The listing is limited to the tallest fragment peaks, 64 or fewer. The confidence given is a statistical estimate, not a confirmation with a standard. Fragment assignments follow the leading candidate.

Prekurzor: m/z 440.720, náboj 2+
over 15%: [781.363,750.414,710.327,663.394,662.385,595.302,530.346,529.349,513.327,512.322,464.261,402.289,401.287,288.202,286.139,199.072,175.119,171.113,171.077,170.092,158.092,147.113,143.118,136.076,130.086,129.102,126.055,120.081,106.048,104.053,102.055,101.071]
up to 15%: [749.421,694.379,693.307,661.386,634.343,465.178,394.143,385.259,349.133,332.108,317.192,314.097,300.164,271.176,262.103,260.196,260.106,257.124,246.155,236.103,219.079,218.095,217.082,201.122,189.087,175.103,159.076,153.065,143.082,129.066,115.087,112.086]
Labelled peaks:
y1	175.12
y2	246.16
y3	317.19
y4	464.26
y5	595.30
y6	710.33
y7	781.36
b2	171.11
b3	286.14
y1-NH3	158.09
y3-NH3	300.16
y6-NH3	693.31
a2	143.12
internal AA-CO	115.09
internal AA	143.08
internal DMF	394.14
internal ADMF	465.18
Imm-M	104.05
Imm-R-NH3	112.09
Imm-F	120.08
Matches:
  VADMFAAR | 99%
Theoretical neutral mass: 879.4273 Da
Share of listed intensity explained: 44%
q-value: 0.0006
Protein's organism: Cupriavidus metallidurans
Measured neutral mass: 879.425 Da

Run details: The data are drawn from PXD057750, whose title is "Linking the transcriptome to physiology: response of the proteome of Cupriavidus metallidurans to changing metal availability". Derived from Cupriavidus metallidurans CH34. Proteolysis: trypsin. MS/MS on Orbitrap Exploris 480, fragmentation by HCD.